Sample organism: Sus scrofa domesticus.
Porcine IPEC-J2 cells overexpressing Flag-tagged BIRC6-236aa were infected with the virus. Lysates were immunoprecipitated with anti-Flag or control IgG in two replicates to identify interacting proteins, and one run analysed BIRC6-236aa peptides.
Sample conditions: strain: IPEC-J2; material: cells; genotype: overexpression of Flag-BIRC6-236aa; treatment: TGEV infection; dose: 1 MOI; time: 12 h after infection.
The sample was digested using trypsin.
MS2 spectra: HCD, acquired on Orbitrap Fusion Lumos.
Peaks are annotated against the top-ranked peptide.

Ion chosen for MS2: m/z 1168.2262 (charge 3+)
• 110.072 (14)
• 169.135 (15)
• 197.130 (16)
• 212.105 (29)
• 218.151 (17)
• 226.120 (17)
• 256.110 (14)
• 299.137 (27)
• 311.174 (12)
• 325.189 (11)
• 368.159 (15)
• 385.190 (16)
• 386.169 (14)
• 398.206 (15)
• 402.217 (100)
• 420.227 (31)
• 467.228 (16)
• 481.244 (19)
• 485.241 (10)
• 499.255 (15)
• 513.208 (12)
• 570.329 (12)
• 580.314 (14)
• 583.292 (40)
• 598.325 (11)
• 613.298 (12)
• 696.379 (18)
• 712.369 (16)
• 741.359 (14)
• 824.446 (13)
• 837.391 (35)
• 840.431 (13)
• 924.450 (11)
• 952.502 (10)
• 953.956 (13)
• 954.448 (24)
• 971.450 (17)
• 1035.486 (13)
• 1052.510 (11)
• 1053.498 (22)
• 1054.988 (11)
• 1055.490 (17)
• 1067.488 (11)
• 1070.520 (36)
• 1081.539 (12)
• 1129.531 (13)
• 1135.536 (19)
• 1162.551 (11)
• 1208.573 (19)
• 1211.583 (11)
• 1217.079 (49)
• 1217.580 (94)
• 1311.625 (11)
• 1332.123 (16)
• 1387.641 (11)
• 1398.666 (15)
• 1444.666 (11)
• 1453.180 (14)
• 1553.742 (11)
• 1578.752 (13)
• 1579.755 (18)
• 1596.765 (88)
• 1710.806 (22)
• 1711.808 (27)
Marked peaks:
218.151,y2
420.227,y3
583.292,y4
696.379,y5
952.502,y7
1081.539,y8
1311.625,y10
1398.666,y11
1596.765,y13
1710.806,y14
1054.988,y18^2+
1217.079,y21^2+
1332.123,y23^2+
1453.180,y25^2+
197.130,b2
311.174,b3
398.206,b4
485.241,b5
598.325,b6
712.369,b7
840.431,b8
1070.520,b10
953.956,b18^2+
402.217,y3-H2O
741.359,y12-H2O^2+
1578.752,y13-H2O
1208.573,y21-NH3^2+
1387.641,y24-NH3^2+
1444.666,y25-NH3^2+
467.228,b5-H2O
580.314,b6-H2O
1052.510,b10-H2O
1053.498,b10-NH3
169.135,a2
570.329,a6
1162.551,precursor-NH3^3+
212.105,internal-PN
226.120,internal-PQ
299.137,internal-PNS
325.189,internal-PQV
368.159,internal-EQQ-H2O
386.169,internal-EQQ
499.255,internal-EQQL
613.298,internal-PNSSLN
110.072,imm(H)
1055.490,y18^2+ isotope
1217.580,y21^2+ isotope
1579.755,y13-H2O isotope
1711.808,y14 isotope
Interpretation: VPNSSLNQTEPQVSSSHNPTSTEEQQLYW[Oxidation]AK
Reliability: probable, 90%
Mods: oxidation on W29; Chemical formula: C149H228N42O56; Calculated monoisotopic mass: 3501.6284 Da; Backbone bonds with an ion: 19 of 30; Order not shown by the fragments: V1-P2, T9-E10, P11-V13, S14-H17, P19-T20, T22-E23, A30-K31